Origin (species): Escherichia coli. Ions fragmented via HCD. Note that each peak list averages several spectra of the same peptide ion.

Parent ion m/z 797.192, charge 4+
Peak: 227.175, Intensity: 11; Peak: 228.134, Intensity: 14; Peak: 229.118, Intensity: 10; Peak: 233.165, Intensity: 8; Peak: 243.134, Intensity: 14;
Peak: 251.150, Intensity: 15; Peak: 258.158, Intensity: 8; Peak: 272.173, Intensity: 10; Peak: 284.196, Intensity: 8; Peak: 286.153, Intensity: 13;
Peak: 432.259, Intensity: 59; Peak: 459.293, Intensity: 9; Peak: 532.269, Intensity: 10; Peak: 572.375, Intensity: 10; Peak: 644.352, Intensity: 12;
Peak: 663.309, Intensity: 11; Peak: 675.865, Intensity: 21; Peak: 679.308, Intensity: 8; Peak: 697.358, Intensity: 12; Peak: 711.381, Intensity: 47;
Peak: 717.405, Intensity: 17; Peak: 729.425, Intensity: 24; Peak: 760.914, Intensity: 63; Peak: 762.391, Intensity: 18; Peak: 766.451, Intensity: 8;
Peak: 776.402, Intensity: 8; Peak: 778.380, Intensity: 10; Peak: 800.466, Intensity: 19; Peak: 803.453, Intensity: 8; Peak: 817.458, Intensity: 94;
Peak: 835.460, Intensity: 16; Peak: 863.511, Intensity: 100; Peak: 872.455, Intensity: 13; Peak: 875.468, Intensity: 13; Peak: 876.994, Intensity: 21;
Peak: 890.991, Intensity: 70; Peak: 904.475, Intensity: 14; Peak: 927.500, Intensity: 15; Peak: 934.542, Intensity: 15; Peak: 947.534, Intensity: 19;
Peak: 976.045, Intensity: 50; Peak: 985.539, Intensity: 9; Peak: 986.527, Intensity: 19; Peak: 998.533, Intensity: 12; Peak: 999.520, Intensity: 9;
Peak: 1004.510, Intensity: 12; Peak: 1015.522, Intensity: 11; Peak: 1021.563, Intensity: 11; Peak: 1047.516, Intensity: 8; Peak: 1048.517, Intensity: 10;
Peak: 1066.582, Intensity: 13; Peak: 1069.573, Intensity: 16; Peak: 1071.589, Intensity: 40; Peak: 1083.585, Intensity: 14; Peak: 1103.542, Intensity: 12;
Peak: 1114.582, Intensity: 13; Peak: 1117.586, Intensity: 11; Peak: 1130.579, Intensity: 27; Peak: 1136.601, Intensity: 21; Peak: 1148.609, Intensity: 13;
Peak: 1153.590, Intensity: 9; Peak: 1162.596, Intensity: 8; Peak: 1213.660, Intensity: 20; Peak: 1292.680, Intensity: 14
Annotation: 459.293 = y5; 572.375 = y6 +I; 766.451 = y8 +GH; 863.511 = y9 +P; 432.259 = y9++; 934.542 = y10 +A; 1021.563 = y11 +S; 1136.601 = y12 +D; 1292.680 = y14 +GV; 258.158 = b2 +TR; 872.455 = b8; 985.539 = b9 +L; 1213.660 = b11 +ID; 675.865 = b12++ +H; 711.381 = b13++ +A; 760.914 = b14++ +V; 817.458 = b15++ +L; 890.991 = b16++ +F; 947.534 = b17++ +I; 976.045 = b18++ +G; 243.134 = b4-NH3++; 1117.586 = b21-H2O++; 227.175 = internal LI; 229.118 = internal ID; 251.150 = internal HI; 284.196 = internal AVL
Candidate sequences:
1. TRFPELGALIDHAVLFIGVDSAPGHIAAAVK	confident
Modified residues: none
Formula: C147H233N39O40
Backbone bonds with an ion: 18 of 30
Protein match: Lipopolysaccharide heptosyltransferase 3 (waaQ, P25742)
Residues: 239-269
Stretches of unproven order: T1-R2, F3-A8, I10-D11, G24-H25, A27-K31